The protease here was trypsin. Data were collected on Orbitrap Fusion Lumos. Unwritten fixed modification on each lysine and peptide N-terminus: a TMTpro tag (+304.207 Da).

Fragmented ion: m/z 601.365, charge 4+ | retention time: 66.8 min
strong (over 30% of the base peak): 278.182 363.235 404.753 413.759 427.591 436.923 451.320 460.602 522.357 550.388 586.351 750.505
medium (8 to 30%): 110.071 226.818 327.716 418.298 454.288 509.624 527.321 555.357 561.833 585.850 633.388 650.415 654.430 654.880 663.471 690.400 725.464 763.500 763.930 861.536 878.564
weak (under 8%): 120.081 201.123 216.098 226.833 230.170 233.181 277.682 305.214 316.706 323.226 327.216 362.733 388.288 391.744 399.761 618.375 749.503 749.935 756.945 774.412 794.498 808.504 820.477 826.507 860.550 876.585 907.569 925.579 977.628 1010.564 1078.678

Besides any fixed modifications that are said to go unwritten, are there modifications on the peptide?
No modifications to list.

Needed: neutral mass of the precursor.
2401.431 Da; that is (m/z − 1.00728) times 4.

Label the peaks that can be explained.
586.351,b5++
436.923,b6+++
451.320,y1
460.602,b7+++
522.357,y2
509.624,b8+++
110.071,imm H
654.880,b6++
650.415,y3
690.400,b7++
633.388,y3-NH3
763.500,y4
763.930,b8++
305.214,tag ion
120.081,imm F
876.585,y5
820.477,b9++

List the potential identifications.
VKGYDHAFLLQAK
Posterior probability: 99%
Could also be: none in contention
Likely also present: IHVATVQSLVK/3 at m/z 601.72, with y2 550.388, b2 555.357, b3 654.430, y3 663.471, b4 725.464, y4 750.505, b5 826.507, y5 878.564, b6 925.579, y6 977.628, y7 1078.678